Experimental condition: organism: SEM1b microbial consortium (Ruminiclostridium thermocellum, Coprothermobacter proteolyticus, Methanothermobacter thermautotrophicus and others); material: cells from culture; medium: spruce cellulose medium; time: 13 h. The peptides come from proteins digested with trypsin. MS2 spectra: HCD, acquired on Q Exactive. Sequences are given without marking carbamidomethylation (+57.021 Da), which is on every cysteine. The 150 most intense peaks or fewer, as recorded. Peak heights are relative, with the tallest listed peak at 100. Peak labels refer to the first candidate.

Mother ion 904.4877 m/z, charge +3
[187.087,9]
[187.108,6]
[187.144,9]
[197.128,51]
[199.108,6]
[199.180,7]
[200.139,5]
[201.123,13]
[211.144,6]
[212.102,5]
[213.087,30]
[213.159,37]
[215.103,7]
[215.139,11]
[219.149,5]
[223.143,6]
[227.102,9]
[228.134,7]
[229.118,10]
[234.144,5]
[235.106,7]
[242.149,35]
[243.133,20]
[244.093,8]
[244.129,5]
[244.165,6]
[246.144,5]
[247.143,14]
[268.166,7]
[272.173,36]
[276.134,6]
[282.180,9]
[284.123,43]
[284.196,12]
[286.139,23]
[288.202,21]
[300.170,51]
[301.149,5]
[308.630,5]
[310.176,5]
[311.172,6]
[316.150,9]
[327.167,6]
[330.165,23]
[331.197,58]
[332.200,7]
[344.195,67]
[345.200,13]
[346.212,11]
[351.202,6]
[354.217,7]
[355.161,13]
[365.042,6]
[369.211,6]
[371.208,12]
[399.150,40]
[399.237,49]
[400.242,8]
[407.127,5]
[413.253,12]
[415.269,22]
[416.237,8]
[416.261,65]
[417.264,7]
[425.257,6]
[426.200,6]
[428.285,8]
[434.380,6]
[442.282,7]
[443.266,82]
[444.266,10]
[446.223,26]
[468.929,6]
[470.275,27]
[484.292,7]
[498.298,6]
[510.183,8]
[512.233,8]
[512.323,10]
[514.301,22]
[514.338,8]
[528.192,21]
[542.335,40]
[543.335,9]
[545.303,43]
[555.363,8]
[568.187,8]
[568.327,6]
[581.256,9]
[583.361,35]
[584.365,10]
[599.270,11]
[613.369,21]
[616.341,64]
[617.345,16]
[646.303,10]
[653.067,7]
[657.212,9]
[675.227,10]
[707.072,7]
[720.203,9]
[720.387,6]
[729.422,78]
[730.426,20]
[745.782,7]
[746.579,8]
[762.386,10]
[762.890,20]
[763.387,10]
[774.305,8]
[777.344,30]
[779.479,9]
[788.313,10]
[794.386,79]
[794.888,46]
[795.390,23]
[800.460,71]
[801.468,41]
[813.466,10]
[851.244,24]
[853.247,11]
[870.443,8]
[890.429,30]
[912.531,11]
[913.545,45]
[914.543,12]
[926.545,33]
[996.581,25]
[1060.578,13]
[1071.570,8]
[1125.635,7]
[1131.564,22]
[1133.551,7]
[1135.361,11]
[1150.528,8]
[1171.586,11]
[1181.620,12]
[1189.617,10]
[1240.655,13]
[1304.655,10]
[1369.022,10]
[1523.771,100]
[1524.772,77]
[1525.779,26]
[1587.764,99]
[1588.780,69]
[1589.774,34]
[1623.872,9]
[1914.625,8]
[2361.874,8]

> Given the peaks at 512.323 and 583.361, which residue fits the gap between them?
A difference of 71.038 is observed; it matches alanine (A), residue mass 71.037.

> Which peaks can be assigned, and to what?
ion	m/z
y2	288.202
y4	416.261
y5	545.303
y6	616.341
y7	729.422
y8	800.460
y9	913.545
y10	1060.578
y11	1189.617
y12	1304.655
y15	1587.764
y15 2+	794.386
b2	213.159
b3	399.237
b4	512.323
b5	583.361
b7	779.479
b8	926.545
y10-CH4SO	996.581
y12-CH4SO	1240.655
y15-CH4SO	1523.771
y15-CH4SO 2+	762.386
a5	555.363
internal GAL	242.149
internal APV	268.166
internal IAP	282.180
internal PGE	284.123
internal PVF	344.195
internal VFV	346.212
internal WIA	371.208
internal PGED	399.150
internal LWI	413.253
internal PVFV	443.266
internal LWIA	484.292
internal PGEDE	528.192
internal PVFVV	542.335
internal PGEDEM(ox)	675.227
internal PVF isotope	345.200
b3 isotope	400.242
y4 isotope	417.264
internal PVFV isotope	444.266
internal PVFVV isotope	543.335
b5 isotope	584.365
y6 isotope	617.345
y7 isotope	730.426
y15 2+ isotope	794.888
y15 2+ 2nd isotope	795.390
y8 isotope	801.468
y9 isotope	914.543
y15-CH4SO isotope	1524.772
y15-CH4SO 2nd isotope	1525.779
y15 isotope	1588.780
y15 2nd isotope	1589.774

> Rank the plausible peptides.
VLWIAPVFVVPGEDEM(ox)LALAEGALR
Assignment confidence: near certain

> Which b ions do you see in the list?
b2, b3, b4, b5, b7 and b8.

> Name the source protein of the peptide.
Probable butyrate kinase (buk, B5Y8N2, Coprothermobacter proteolyticus), residues 321 to 345.

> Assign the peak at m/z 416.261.
m/z 416.261 corresponds to y4, i.e. the last 4 residues (GALR), charge 1+.